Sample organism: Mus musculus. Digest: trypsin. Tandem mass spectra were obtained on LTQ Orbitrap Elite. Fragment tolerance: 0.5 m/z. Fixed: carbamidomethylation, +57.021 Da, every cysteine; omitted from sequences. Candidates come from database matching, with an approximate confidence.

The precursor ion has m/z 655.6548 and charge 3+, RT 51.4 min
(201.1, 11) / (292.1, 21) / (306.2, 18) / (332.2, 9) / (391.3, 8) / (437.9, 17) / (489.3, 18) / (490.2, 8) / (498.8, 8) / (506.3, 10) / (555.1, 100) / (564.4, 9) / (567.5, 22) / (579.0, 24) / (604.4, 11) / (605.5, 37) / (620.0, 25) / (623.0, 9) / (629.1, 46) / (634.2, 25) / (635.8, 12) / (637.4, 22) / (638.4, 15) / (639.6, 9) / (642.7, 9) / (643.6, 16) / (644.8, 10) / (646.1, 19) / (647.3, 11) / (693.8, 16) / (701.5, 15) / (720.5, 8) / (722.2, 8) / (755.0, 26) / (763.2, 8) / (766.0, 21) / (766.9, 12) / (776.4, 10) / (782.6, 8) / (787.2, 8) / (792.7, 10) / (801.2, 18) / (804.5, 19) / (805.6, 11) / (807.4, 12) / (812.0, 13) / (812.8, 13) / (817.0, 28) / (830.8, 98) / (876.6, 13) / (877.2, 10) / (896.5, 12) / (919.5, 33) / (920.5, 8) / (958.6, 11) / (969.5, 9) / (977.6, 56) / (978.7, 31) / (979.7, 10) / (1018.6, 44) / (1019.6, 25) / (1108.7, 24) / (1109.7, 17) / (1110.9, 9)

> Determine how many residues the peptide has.
The peptide has 16 residues.

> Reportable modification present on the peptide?
No, nothing to report.

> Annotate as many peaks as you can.
y2 +MR 306.2
y4 +EE 564.4
y7 +LYE 969.5
y12²⁺ 763.2
y13²⁺ +P 812.0
y14²⁺ +E 876.6
b9²⁺ 498.8
b10²⁺ +L 555.1
b12²⁺ +YE 701.5
b13²⁺ +E 766.0
b14²⁺ +E 830.8

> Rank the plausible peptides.
GREPTRVAELYEEEMR, 99%

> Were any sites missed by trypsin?
2, after R2 and R6.

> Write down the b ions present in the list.
b9, b10, b12, b13 and b14.

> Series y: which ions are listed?
y2, y4, y7, y12, y13 and y14.

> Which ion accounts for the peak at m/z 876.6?
m/z 876.6 represents y14²⁺, namely the last 14 residues (EPTRVAELYEEEMR), charge 2+.